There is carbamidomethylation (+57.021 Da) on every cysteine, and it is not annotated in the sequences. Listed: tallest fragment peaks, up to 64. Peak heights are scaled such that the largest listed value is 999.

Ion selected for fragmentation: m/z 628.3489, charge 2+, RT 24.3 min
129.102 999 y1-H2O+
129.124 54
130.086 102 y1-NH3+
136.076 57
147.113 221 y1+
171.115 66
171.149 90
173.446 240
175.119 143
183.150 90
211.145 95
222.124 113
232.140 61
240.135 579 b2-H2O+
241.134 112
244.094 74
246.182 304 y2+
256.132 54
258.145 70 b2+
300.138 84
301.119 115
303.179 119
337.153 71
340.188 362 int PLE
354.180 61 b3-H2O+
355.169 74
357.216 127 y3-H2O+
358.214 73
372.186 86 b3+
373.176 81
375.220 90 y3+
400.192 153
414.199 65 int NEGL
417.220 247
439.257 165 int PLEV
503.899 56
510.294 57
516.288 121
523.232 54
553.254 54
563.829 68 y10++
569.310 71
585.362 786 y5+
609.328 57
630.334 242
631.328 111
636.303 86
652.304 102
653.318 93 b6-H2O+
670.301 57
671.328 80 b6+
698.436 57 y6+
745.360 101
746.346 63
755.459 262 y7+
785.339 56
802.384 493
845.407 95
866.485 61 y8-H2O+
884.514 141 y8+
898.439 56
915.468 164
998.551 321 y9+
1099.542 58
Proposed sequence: EKNEGLPLEVK
Estimated confidence: 0.99
Modifications: none
Monoisotopic mass: 1254.6820 Da
Bonds covered: 9 of 10
Species: Fusobacterium nucleatum
Neutral mass: 1254.683 Da

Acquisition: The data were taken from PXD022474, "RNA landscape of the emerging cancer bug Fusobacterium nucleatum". The sample was sourced from Fusobacterium nucleatum subsp. nucleatum ATCC 23726. The sample: strain: ATCC 23726. Cleaved with trypsin. The instrument in this experiment was Orbitrap Fusion; ions were fragmented by HCD.